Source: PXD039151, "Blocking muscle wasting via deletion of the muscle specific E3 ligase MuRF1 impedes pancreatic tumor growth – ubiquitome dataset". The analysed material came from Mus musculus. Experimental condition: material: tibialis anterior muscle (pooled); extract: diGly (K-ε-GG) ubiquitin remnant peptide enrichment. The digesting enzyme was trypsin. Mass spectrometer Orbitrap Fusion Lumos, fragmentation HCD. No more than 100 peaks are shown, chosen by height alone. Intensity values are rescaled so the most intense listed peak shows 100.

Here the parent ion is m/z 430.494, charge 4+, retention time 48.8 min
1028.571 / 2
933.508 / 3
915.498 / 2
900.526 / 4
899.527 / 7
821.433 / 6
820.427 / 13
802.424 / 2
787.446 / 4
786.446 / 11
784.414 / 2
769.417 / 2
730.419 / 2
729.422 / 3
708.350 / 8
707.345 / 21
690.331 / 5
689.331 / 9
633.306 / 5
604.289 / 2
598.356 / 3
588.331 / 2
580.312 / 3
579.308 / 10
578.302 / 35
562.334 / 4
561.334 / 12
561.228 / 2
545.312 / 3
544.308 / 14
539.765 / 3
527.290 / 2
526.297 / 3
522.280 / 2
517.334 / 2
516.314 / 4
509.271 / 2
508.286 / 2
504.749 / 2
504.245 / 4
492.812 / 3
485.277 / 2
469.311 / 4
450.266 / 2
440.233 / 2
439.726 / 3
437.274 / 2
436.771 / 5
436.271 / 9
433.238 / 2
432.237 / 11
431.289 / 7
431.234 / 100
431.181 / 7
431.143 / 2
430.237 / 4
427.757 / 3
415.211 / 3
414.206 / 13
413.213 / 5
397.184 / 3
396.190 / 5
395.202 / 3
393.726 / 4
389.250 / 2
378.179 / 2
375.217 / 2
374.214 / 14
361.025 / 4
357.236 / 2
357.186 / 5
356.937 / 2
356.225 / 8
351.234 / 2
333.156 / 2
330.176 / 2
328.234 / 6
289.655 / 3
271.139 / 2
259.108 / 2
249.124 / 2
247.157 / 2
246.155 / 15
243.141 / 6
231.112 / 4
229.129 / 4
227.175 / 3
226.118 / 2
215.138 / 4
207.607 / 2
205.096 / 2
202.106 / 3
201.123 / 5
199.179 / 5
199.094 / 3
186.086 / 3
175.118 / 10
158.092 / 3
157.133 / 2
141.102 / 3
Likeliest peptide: KNSTIK(+114.04)IIEFGQAR
Confidence: firm
Could also be: none close
Modifications: a diglycine remnant of ubiquitin on K6 | Elemental formula: C75H127N23O23 | Matched intensity: 54% | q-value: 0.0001 | Source protein: Titin (Ttn, A2ASS6) | Location: 33172-33185 | Neutral mass: 1717.947 Da
Peak annotations: 175.118 [y1 +R] | 246.155 [y2 +A] | 374.214 [y3 +Q] | 578.302 [y5 +FG] | 289.655 [y5++] | 707.345 [y6 +E] | 820.427 [y7 +I] | 933.508 [y8 +I] | 588.331 [y9++ +K(+114.04)] | 243.141 [b2 +KN] | 330.176 [b3 +S] | 544.308 [b5 +TI] | 786.446 [b6 +K(+114.04)] | 393.726 [b6++] | 899.527 [b7 +I] | 450.266 [b7++] | 158.092 [y1-NH3] | 229.129 [y2-NH3] | 357.186 [y3-NH3] | 414.206 [y4-NH3] | 207.607 [y4-NH3++] | 689.331 [y6-H2O] | 802.424 [y7-H2O] | 915.498 [y8-H2O] | 226.118 [b2-NH3] | 413.213 [b4-H2O] | 526.297 [b5-H2O] | 769.417 [b6-NH3] | 516.314 [a5] | 186.086 [int(GQ)] | 199.179 [int(II-CO)] | 205.096 [int(FG)] | 215.138 [int(TI)] | 227.175 [int(II)] | 328.234 [int(IK(+114.04)-CO)] | 333.156 [int(FGQ)] | 356.225 [int(IK(+114.04))] | 469.311 [int(IK(+114.04)I)] | 598.356 [int(K(+114.04)IIE)] | 247.157 [y2 iso1] | 375.217 [y3 iso1] | 415.211 [y4-NH3 iso1] | 545.312 [b5 iso1] | 579.308 [y5 iso1] | 580.312 [y5 iso2] | 690.331 [y6-H2O iso1] | 708.350 [y6 iso1] | 787.446 [b6 iso1] | 821.433 [y7 iso1] | 900.526 [b7 iso1]